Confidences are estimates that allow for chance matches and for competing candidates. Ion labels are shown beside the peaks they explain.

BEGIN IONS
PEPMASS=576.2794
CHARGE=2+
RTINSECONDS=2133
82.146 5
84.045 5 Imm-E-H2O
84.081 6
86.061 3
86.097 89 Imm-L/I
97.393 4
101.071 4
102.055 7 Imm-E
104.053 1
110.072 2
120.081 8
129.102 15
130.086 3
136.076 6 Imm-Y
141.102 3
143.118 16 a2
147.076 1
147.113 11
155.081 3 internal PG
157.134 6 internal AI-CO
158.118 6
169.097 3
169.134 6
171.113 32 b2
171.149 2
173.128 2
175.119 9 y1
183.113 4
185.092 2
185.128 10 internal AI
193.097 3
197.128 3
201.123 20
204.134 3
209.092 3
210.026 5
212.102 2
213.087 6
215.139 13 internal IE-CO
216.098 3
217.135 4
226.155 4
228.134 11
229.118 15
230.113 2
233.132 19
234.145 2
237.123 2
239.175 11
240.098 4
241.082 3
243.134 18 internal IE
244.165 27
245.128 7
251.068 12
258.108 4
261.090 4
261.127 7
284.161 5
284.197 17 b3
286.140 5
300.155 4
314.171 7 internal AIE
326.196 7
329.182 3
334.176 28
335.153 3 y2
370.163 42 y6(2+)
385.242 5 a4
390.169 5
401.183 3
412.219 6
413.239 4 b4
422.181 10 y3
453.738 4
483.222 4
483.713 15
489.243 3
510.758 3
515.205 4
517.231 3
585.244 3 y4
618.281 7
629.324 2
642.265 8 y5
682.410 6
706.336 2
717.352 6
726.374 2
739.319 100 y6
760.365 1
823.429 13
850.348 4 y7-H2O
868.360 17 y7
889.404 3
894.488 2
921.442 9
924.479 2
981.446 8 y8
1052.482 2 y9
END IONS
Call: VAIEPGYSC(cam)R, confident, 99%
Formula: C49H78N14O16S
Precursor mass error: +0.1 ppm
Bond coverage: 9 of 9
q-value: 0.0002
From protein: Sorbitol dehydrogenase (PLOB_00000048, A0ABN8MTC6)
Position in protein: 88-97
Order not fixed by the main ion series: none

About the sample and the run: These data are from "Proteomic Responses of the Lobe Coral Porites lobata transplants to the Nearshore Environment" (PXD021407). Organism(s): Porites lobata. Recorded for this sample: material: coral fragment; extract: host S9 post-mitochondrial protein fraction, tryptic digest. The digest was prepared with trypsin. Fragmentation was carried out by HCD, with Q Exactive as the instrument.